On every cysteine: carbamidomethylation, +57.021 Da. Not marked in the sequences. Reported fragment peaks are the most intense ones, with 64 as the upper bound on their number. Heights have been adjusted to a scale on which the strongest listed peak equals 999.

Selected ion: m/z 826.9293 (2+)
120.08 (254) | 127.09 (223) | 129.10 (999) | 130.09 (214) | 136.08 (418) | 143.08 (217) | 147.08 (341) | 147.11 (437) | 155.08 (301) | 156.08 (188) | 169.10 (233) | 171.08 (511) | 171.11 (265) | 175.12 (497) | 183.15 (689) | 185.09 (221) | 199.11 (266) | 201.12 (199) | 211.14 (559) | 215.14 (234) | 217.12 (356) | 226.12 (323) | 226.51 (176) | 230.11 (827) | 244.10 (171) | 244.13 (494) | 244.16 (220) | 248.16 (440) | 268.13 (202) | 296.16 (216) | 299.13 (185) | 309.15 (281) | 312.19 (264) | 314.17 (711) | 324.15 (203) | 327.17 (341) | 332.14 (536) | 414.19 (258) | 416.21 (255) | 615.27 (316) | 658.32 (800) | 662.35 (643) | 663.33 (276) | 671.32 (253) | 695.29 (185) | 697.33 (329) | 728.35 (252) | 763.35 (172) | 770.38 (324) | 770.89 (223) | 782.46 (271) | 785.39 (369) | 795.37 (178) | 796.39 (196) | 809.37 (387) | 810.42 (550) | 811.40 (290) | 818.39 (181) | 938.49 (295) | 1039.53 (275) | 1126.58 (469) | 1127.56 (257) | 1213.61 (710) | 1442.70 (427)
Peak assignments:
- y1 +K, 147.11
- y2 +T, 248.16
- y6, 662.35
- y8 +LY, 938.49
- y9 +T, 1039.53
- y10 +S, 1126.58
- y11 +S, 1213.61
- y12²⁺ +Q, 671.32
- y13 +T, 1442.70
- y14²⁺ +P, 770.38
- b2 +LP, 211.14
- b3 +T, 312.19
- y1-H2O, 129.10
- y1-NH3, 130.09
- b8-H2O, 810.42
- a2, 183.15
- internal PTQ-H2O, 309.15
- internal PTQ, 327.17
- internal PTQS, 414.19
- Imm-Y, 136.08
Best match: LPTQSSTLYSNNVTK
Match confidence: almost certain
Precursor mass error: +1.4 ppm
Bonds covered: 10 of 14
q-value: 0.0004
Observed mass: 1651.844 Da
Order not shown by the fragments: L8-Y9, S10-V13

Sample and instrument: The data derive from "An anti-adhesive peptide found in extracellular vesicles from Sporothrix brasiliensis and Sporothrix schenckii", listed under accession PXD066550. Sampled organism(s): Sporothrix sp. Enzyme used for proteolysis: trypsin. For these measurements the instrument was Orbitrap Exploris 480 and fragmentation was done by HCD.